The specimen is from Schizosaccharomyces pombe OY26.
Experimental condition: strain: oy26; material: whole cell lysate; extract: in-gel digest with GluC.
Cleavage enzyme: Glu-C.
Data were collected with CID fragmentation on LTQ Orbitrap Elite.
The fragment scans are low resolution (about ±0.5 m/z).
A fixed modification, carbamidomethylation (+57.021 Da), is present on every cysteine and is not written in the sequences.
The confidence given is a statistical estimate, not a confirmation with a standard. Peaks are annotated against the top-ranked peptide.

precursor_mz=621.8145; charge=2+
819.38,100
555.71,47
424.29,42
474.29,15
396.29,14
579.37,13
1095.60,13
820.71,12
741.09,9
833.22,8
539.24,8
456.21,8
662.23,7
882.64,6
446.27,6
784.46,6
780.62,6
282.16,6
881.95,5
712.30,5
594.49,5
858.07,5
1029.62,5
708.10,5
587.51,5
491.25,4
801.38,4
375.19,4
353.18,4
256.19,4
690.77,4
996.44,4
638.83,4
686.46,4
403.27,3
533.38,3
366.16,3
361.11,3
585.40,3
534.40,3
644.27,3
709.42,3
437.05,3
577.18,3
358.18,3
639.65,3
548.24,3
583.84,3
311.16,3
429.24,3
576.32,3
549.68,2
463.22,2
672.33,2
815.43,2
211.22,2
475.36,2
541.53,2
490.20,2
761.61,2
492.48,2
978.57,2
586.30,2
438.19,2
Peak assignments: 311.16 b4, 396.29 a5, 424.29 b5, 463.22 y4, 709.42 b8, 801.38 y8-H2O, 819.38 y8, 978.57 b11-H2O, 996.44 b11, 1029.62 y10, 1095.60 b12
Proposed peptide: AAAPIPTSADTVE
Confidence: 0.99
Chemical formula: C53H87N13O21; Precursor mass error: +0.4 ppm; Bond coverage: 7 of 12; Protein match: Meiotically up-regulated protein C8C9.04 (SPAC8C9.04, O14273); Precursor neutral mass: 1241.614 Da; Stretches of unproven order: P6-S8, D10-T11